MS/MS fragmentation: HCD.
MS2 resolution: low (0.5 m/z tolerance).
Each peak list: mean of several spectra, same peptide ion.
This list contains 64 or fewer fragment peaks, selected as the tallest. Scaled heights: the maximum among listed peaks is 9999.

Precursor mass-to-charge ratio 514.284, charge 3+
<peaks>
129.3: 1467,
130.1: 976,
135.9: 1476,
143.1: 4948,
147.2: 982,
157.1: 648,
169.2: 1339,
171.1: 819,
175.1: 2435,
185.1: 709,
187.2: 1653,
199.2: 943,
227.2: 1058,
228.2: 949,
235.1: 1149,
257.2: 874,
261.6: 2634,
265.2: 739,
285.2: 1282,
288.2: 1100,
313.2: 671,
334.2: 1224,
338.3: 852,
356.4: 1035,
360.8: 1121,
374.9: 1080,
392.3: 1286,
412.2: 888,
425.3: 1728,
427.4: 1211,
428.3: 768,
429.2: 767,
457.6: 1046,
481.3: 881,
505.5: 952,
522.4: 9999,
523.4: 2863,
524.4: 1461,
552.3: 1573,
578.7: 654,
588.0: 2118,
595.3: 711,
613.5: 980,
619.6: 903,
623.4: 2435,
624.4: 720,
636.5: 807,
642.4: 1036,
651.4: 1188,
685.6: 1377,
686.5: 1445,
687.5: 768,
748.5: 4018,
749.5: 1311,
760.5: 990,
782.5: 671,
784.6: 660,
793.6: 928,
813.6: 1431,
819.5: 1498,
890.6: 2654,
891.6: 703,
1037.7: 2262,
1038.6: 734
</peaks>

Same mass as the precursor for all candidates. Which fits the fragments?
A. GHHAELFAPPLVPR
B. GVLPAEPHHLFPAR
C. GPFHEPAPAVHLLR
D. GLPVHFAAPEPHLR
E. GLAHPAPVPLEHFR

Option D. Ion types: b and y; matched: 4 for A, 5 for B, 3 for C, 15 for D and 4 for E.

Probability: 99%
Peak identities: 522.4 y4+, 143.1 a2+, 748.5 y6+, 523.4 y4+ M+1, 890.6 y8+ or b9+, 175.1 y1+, 1037.7 y9+, 588.0 y10++, 425.3 y3+, 819.5 y7+, 749.5 y6+ M+1, 651.4 y5+ or b6+, 288.2 y2+, 374.9 y6++, 793.6 b8+, 171.1 b2+, 1038.6 y9+ M+1, 157.1 y1-H2O+